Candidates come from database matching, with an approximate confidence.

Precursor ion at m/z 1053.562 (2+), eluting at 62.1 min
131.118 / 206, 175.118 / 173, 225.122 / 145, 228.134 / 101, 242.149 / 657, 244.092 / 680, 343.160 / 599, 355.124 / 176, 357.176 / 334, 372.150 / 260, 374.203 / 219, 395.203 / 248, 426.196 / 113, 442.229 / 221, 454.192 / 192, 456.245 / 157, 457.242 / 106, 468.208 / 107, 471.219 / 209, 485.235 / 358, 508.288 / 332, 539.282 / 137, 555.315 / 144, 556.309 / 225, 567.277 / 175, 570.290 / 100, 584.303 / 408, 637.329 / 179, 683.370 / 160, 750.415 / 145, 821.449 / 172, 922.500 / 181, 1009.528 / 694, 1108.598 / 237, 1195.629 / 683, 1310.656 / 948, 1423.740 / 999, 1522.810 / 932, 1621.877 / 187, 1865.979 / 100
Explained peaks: 175.118: y1+, 395.203: y3+, 508.288: y4+, 637.329: y5+, 750.415: y6+, 821.449: y7+, 922.500: y8+, 1009.528: y9+, 1108.598: y10+, 1195.629: y11+, 1310.656: y12+, 1423.740: y13+, 1522.810: y14+, 1621.877: y15+, 242.149: b2+, 357.176: b3+, 485.235: b4+, 584.303: b5+, 683.370: b6+, 225.122: b2-NH3+, 468.208: b4-NH3+, 567.277: b5-NH3+, 457.242: a4+, 556.309: a5+, 228.134: int(QV), 244.092: int(QD), 343.160: int(DQV), 372.150: int(QDQ), 442.229: int(DQVV), 471.219: int(QDQV)
What it could be:
  LQDQVVIDSVSTALELGYR (prob. 0.99)
Mods: none
Chemical formula: C92H152N24O32

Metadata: The proteins underwent trypsin digestion. Recorded with HCD fragmentation (instrument: Q Exactive).